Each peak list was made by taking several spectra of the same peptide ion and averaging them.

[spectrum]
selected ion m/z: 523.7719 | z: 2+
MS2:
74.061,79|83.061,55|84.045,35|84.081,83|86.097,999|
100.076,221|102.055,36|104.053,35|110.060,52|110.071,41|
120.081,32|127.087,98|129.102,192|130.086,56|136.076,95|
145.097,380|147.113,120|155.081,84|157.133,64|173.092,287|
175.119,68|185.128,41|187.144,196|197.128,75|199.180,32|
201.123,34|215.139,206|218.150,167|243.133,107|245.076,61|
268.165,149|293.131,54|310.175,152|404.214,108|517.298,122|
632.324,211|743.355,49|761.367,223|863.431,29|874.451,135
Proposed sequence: ATLEDLGQ(deam)AK - 99%
Modified residues: deamidation on Q8 | Elemental formula: C44H75N11O18 | Matched intensity: 80% | Protein: Chaperonin GroEL (groEL, P0A6F5) | Order taken from the database: A1-T2, G7-Q8
Fragment matches: 147.11 (y(1) +K), 218.15 (y(2) +A), 404.21 (y(4) +GQ(deam)), 517.30 (y(5) +L), 632.32 (y(6) +D), 761.37 (y(7) +E), 874.45 (y(8) +L), 173.09 (b(2) +AT), 129.10 (y(1)-H2O), 130.09 (y(1)-NH3), 201.12 (y(2)-NH3), 743.36 (y(7)-H2O), 155.08 (b(2)-H2O), 268.17 (b(3)-H2O), 145.10 (a(2)), 187.14 (internal TL-CO), 197.13 (internal TL-H2O), 215.14 (internal TL), 243.13 (internal LE), 245.08 (internal ED), 74.06 (Imm-T), 84.05 (Imm-E-H2O), 84.08 (Imm-K-NH3), 86.10 (Imm-L/I), 102.06 (Imm-E)

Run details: Material from Escherichia coli was analysed. Fragmentation: HCD.